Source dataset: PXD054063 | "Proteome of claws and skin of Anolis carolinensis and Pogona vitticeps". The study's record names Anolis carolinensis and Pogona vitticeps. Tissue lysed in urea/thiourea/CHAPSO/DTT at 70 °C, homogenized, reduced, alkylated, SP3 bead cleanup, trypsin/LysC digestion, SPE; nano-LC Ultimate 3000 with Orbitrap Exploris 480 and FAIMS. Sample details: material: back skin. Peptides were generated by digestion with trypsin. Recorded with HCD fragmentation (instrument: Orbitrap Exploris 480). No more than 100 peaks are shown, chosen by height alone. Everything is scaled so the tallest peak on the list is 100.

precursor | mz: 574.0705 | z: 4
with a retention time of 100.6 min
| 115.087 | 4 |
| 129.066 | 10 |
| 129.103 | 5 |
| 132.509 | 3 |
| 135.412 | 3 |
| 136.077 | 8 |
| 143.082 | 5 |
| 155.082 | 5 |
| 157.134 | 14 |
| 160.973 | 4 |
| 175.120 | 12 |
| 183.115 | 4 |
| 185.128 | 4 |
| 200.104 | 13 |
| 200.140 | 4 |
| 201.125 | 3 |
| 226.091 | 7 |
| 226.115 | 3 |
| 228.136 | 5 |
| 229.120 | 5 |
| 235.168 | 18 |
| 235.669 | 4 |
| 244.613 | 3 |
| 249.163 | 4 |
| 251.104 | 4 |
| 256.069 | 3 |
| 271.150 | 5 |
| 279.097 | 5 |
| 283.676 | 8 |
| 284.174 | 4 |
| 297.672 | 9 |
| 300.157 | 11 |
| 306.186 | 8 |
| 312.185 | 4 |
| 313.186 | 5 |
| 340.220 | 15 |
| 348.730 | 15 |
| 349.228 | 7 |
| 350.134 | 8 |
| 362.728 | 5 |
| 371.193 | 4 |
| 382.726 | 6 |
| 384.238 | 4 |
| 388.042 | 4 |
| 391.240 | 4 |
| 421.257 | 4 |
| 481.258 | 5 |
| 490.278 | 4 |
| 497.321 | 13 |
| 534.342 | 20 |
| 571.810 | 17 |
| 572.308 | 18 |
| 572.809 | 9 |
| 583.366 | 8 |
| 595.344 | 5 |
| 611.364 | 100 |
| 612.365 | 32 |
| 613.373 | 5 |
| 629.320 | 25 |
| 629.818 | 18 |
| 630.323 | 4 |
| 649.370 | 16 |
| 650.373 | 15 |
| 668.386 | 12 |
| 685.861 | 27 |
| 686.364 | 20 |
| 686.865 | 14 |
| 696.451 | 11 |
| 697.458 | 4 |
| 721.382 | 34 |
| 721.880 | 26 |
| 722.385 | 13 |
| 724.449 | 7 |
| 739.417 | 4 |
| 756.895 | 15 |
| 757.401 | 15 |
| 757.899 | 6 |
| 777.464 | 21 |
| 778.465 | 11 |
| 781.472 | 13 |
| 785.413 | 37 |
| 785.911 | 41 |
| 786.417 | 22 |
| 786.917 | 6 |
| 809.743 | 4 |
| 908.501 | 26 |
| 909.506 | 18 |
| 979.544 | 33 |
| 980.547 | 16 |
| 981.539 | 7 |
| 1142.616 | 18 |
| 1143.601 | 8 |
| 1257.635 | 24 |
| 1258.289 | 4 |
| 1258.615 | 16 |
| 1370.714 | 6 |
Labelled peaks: 175.120: y1+ +R, 421.257: y3+ +FV, 534.342: y4+ +L, 649.370: y5+ +D, 777.464: y6+ +K, 908.501: y7+ +M, 979.544: y8+ +A, 490.278: y8++, 1142.616: y9+ +Y, 571.810: y9++, 1257.635: y10+ +D, 629.320: y10++, 1370.714: y11+ +L, 685.861: y11++, 721.382: y12++ +A, 481.258: y12+++, 756.895: y13++ +A, 785.413: y14++ +G, 271.150: b3+ +GGR, 384.238: b4+ +I, 497.321: b5+ +L, 249.163: b5++, 611.364: b6+ +N, 306.186: b6++, 724.449: b7+ +I, 362.728: b7++, 781.472: b8+ +G, 391.240: b8++, 297.672: b6-NH3++, 382.726: b8-NH3++, 583.366: a6+, 696.451: a7+, 115.087: internal AA-CO, 129.066: internal GA, 143.082: internal AA, 157.134: internal AL-CO, 185.128: internal AL, 200.104: internal GAA, 200.140: internal LN-CO, 201.125: internal LD-CO, 228.136: internal LN, 229.120: internal LD, 251.104: internal DY-CO, 279.097: internal DY, 300.157: internal ALD, 313.186: internal IGAA, 350.134: internal DYA, 371.193: internal AALD, 136.077: immonium Y, 572.308: y9++ isotope, 572.809: y9++ 2nd isotope, 612.365: b6+ isotope, 613.373: b6+ 2nd isotope, 629.818: y10++ isotope, 630.323: y10++ 2nd isotope, 686.364: y11++ isotope, 686.865: y11++ 2nd isotope, 697.458: a7+ isotope, 721.880: y12++ isotope, 722.385: y12++ 2nd isotope, 757.401: y13++ isotope, 757.899: y13++ 2nd isotope, 778.465: y6+ isotope, 785.911: y14++ isotope, 786.417: y14++ 2nd isotope, 786.917: y14++ 3rd isotope, 909.506: y7+ isotope, 980.547: y8+ isotope
Putative IDs: {"GGRILNIGAALDYAMKDLFVR": "firm, 99%"}
Chemical formula: C103H169N29O28S | Share of listed intensity explained: 83% | Bonds covered: 17 of 20 | Protein: Collagen alpha-3(VI) chain isoform X2 (COL6A3, A0A6J0UD58) | Position in protein: 915-935 | Observed mass: 2292.253 Da | Order not shown by the fragments: G1-R3, F19-V20